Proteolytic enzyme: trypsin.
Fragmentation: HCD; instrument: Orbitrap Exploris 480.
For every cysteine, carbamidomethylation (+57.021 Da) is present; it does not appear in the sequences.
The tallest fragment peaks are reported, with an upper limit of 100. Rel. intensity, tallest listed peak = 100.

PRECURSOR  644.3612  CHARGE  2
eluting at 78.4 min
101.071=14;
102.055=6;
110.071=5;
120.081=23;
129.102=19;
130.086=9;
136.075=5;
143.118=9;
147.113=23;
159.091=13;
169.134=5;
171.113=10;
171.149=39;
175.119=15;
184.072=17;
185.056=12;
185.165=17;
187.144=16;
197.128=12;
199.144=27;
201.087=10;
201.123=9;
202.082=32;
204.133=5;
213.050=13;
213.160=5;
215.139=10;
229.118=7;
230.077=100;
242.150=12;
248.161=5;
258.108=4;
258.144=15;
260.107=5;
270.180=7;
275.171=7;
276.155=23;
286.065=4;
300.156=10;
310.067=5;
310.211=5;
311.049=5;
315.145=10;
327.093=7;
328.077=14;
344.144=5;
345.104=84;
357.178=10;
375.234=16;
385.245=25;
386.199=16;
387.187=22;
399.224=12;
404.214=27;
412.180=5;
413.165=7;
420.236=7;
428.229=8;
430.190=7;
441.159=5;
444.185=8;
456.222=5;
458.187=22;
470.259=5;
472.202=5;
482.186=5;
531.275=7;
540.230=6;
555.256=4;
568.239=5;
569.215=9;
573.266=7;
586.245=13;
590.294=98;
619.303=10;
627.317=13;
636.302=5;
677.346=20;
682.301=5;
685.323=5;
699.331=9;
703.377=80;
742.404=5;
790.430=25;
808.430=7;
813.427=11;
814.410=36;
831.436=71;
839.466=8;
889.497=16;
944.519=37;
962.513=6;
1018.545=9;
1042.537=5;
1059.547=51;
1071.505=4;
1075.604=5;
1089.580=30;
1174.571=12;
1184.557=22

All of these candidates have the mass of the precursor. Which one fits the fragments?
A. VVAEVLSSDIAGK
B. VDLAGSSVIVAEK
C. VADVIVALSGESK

Option A.

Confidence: near certain, 99%
Annotated peaks:
102.055: imm E
129.102: y1-18
130.086: y1-17
147.113: y1
171.149: a2
199.144: b2
204.133: y2
258.144: y3-17
270.180: b3
275.171: y3
399.224: b4
677.346: y7
790.430: y8
889.497: y9
1018.545: y10
1089.580: y11
Likely interfering peptide: NDDLQIWQEK [z=2] - b2 230.077, y2 276.155, b3 345.104, y3 404.214, b4 458.187, b5 586.245, y4 590.294, b6 699.331, y5 703.377, y6 831.436, y7 944.519, y8 1059.547, y9 1174.571